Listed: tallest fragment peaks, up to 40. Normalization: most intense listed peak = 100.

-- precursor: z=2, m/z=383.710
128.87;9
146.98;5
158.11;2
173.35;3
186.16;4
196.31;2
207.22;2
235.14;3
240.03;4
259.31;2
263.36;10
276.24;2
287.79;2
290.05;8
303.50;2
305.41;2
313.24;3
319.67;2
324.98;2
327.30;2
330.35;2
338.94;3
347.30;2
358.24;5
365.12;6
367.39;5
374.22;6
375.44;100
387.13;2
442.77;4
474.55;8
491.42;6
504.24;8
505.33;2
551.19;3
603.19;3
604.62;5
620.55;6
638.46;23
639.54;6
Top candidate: QFSGSLK - low; or QFVTGSK - very low
Different peptides fit this precursor.
Neutral mass: 765.405 Da
Annotated peaks, assuming the first:
128.87;9 = n/a
146.98;5 = n/a
158.11;2 = n/a
173.35;3 = n/a
186.16;4 = n/a
196.31;2 = n/a
207.22;2 = n/a
235.14;3 = n/a
240.03;4 = n/a
259.31;2 = n/a
263.36;10 = n/a
276.24;2 = b2
287.79;2 = n/a
290.05;8 = n/a
303.50;2 = n/a
305.41;2 = n/a
313.24;3 = n/a
319.67;2 = n/a
324.98;2 = n/a
327.30;2 = n/a
330.35;2 = n/a
338.94;3 = n/a
347.30;2 = y3
358.24;5 = n/a
365.12;6 = n/a
367.39;5 = n/a
374.22;6 = n/a
375.44;100 = n/a
387.13;2 = n/a
442.77;4 = n/a
474.55;8 = n/a
491.42;6 = y5
504.24;8 = n/a
505.33;2 = n/a
551.19;3 = n/a
603.19;3 = n/a
604.62;5 = n/a
620.55;6 = n/a
638.46;23 = y6
639.54;6 = y6 M+1

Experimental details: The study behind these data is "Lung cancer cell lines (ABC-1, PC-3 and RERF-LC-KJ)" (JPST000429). The sample is from Homo sapiens. Recorded for this sample: strain: RERF-LC-KJ; material: cells; health: lung adenocarcinoma. The proteins had been digested by trypsin. Fragmentation was carried out by CID, with LTQ Orbitrap as the instrument. MS2 resolution: low (0.5 m/z tolerance).